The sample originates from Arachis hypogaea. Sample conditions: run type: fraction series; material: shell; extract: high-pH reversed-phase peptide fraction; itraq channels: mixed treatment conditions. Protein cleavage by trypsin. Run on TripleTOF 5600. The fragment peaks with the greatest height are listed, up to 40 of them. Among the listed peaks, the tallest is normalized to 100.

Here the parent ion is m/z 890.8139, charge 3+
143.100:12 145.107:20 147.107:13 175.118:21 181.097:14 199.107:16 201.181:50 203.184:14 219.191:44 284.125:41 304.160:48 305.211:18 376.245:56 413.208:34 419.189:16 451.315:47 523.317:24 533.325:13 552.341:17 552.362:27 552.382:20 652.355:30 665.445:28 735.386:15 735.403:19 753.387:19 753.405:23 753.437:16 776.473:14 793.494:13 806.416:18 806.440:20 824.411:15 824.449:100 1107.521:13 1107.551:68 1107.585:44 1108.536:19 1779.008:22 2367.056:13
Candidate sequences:
* [+304.2054]-AFETAPADPTVDLNMQLTK[+304.2054] 0.99
Modifications: an iTRAQ 8-plex tag on the N-terminus and an iTRAQ 8-plex tag on K19 | Theoretical neutral mass: 2669.4196 Da | Matched intensity: 48% | Backbone bonds with an ion: 10 of 18 | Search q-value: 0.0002 | Observed mass: 2669.420 Da
Labelled peaks: 824.449 -> b5 | 1107.551 -> b8 | 376.245 -> b1 | 451.315 -> y1 | 652.355 -> b3 | 665.445 -> y3 | 552.362 -> y2 | 523.317 -> b2 | 753.405 -> b4 | 806.440 -> b5-H2O | 735.403 -> b4-H2O | 305.211 -> intact tag | 199.107 -> internal-PT | 181.097 -> internal-PT-H2O | 776.473 -> y4-NH3 | 793.494 -> y4